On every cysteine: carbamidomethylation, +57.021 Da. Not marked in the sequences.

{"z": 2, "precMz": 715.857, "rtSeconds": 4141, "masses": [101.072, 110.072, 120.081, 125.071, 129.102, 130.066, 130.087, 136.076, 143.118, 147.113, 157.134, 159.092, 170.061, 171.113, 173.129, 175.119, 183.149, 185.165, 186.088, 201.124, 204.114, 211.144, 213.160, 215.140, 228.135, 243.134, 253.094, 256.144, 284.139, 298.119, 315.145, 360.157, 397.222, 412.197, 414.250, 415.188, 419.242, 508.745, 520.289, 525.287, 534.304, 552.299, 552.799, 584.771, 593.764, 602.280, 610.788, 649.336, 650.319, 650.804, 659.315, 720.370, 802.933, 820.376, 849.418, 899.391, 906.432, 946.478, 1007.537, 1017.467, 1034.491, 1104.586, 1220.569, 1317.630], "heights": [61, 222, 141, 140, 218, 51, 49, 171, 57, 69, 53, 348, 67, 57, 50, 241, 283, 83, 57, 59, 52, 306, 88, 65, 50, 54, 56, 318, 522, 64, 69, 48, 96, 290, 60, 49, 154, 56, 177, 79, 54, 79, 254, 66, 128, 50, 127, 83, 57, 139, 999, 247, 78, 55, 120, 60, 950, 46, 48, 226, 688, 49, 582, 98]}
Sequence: IPWQGEAETPFR
Assignment confidence: very strong
PTMs: none
Theoretical neutral mass: 1429.6990 Da
Backbone bonds with an ion: 10 of 11
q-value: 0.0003
From protein: peptidoglycan lytic exotransglycosylase (F7D13_09315, A0ABX6EIG1)
Protein positions: 307-318
Precursor neutral mass: 1429.699 Da
Peak assignments: 175.119 y1+ | 419.242 y3+ | 520.289 y4+ | 649.336 y5+ | 720.370 y6+ | 849.418 y7+ | 906.432 y8+ | 1034.491 y9+ | 1220.569 y10+ | 610.788 y10++ | 1317.630 y11+ | 659.315 y11++ | 211.144 b2+ | 397.222 b3+ | 525.287 b4+ | 1017.467 y9-NH3+ | 508.745 y9-H2O++ | 602.280 y10-NH3++ | 650.319 y11-H2O++ | 650.804 y11-NH3++ | 183.149 a2+ | 186.088 int(QG) | 256.144 int(PW-CO) | 284.139 int(PW) | 315.145 int(WQ) | 412.197 int(PWQ) | 101.072 immonium Q | 120.081 immonium F | 159.092 immonium W

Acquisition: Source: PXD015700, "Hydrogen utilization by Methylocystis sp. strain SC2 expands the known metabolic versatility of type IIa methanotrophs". Organism: Methylocystis hydrogenophila. Sample details: strain: SC2; material: cells. Protease used: trypsin. MS instrument: Q Exactive.